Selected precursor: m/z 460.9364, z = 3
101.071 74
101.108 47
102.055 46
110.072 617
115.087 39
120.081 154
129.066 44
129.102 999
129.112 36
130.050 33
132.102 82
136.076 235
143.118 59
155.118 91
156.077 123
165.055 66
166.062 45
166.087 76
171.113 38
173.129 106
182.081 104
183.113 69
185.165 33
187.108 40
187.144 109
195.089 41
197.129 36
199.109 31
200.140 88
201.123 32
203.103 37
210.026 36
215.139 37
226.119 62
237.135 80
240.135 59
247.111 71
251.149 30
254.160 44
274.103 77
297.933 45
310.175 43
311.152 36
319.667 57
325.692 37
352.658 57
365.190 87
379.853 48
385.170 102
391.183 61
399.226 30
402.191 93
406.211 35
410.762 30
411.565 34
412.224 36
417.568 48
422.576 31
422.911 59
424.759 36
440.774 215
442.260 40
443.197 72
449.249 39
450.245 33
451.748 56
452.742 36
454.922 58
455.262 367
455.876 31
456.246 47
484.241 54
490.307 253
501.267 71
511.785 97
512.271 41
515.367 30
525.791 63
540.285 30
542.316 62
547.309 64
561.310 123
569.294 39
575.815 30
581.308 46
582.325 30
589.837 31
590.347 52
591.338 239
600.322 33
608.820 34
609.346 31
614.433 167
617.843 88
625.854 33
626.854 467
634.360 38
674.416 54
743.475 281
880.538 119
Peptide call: KASDVHEVRKVL [0.99]
PTMs: none | Calculated monoisotopic mass: 1379.7885 Da | Intensity explained: 41% | Cleavages seen: 9 of 11 | Precursor neutral mass: 1379.787 Da | Cleavage: one end was not made by the enzyme | Order not fixed by the main ion series: S3-D4, R9-K10
Fragment matches:
101.108,a1
102.055,immonium E
110.072,immonium H
129.112,immonium R
132.102,y1
183.113,b2-NH3
200.140,b2
237.135,internal-VH
274.103,internal-ASD
311.152,b6-NH3^2+
319.667,b6^2+
385.170,b4-NH3
440.774,y7^2+
455.262,p-NH3^3+
484.241,b5-NH3
490.307,y8^2+
501.267,b5
515.367,y4
575.815,b10^2+
582.325,y10-H2O^2+
591.338,y10^2+
614.433,y5
626.854,y11^2+
743.475,y6
880.538,y7

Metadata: Material from Homo sapiens was analysed. The enzyme used for digestion was chymotrypsin. Fragmentation: HCD; instrument: Q Exactive Plus.